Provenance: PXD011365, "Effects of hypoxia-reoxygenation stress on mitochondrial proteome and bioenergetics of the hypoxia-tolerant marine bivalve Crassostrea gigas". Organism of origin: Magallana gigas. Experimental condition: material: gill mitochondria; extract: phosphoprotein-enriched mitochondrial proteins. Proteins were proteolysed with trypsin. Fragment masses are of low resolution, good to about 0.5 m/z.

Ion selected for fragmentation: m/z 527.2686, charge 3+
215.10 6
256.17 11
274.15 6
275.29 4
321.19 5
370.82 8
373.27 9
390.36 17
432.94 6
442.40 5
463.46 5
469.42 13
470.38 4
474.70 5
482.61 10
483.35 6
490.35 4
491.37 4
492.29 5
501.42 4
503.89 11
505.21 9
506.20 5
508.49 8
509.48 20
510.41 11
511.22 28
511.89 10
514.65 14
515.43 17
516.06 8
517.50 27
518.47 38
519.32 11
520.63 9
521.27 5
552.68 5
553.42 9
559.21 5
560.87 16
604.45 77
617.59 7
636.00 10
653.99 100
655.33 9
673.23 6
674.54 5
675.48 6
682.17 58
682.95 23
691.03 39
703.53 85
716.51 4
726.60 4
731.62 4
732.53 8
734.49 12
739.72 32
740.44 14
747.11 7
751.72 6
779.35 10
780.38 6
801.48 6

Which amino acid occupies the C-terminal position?
K = lysine.

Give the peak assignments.
256.17: b3-H2O, 274.15: b3, 373.27: b4, 390.36: y3 or y6++, 469.42: y13+++, 511.22: y9++, 559.21: b6, 560.87: y10++, 604.45: y11++, 653.99: y12++, 655.33: b8-H2O, 673.23: b8, 682.17: y5, 703.53: y13++, 747.11: y14++, 779.35: y6, 780.38: y6 M+1, 801.48: b9

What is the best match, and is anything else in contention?
#1 SSVVSVGGKPYEDQK	0.99

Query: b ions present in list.
b3, b4, b6, b8 and b9.

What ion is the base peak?
At m/z 653.99 the ion is y12++, which denotes the last 12 residues (VSVGGKPYEDQK), charge 2+.

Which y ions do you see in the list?
y5, y6, y9, y10, y11, y12, y13 and y14.